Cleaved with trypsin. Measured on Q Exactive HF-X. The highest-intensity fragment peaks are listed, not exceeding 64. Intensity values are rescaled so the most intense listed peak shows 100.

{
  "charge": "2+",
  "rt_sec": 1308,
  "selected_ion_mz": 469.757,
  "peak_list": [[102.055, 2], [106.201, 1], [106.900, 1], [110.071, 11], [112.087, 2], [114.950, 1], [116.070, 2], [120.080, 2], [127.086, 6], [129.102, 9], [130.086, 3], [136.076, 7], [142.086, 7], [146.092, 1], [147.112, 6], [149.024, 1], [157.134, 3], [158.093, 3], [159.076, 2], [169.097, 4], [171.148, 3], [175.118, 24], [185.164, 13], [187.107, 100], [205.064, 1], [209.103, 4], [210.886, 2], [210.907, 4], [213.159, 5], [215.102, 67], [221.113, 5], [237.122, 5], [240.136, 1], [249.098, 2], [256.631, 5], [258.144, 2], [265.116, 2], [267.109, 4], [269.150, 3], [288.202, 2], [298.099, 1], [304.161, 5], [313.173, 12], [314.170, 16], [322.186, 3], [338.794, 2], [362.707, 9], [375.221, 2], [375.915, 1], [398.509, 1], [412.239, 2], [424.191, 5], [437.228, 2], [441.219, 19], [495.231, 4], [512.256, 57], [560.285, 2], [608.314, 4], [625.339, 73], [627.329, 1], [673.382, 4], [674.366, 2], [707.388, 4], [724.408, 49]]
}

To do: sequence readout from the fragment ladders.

Neutral precursor mass: 937.499 Da, from m/z 469.757 at charge 2+.

Start at 19.018 (water plus a proton) and follow the y series from the C-terminus:
y1 175.118: +156.100 = R
y2 304.161: +129.043 = E
y3 441.219: +137.058 = H
y4 512.256: +71.037 = A
y5 625.339: +113.083 = L/I
y6 724.408: +99.069 = V
How far from the last y ion to MH+? 214.10 = a gap that may be D + V (this step gives no order)

Stepping through the b ions from the N-terminus, beginning from a proton (1.007):
b2 215.102: +214.095 = a gap that may be D + V (this step gives no order)
b3 314.170: +99.068 = V

So far the sequence reads <gap 214.095>VLAHER, with masses in place of the unread parts. Any L could be I.

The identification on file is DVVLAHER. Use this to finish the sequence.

214.095 = DV (calculated 214.095)
Total: 937.498 Da calculated, 937.499 Da from the precursor.

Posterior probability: 99%
Fragment annotation: 187.107: a2; 625.339: y5; 215.102: b2; 512.256: y4; 724.408: y6; 175.118: y1; 441.219: y3; 314.170: b3; 185.164: VL-CO internal; 313.173: y5^2; 110.071: imm. H; 362.707: y6^2; 213.159: VL internal; 304.161: y2; 256.631: y4^2; 424.191: y3-NH3; 209.103: AH internal; 267.109: HE internal; 608.314: y5-NH3; 495.231: y4-NH3; 707.388: y6-NH3; 322.186: LAH internal; 158.093: y1-NH3; 249.098: HE-H2O internal; 112.087: imm. R-NH3; 412.239: y7^2; 102.055: imm. E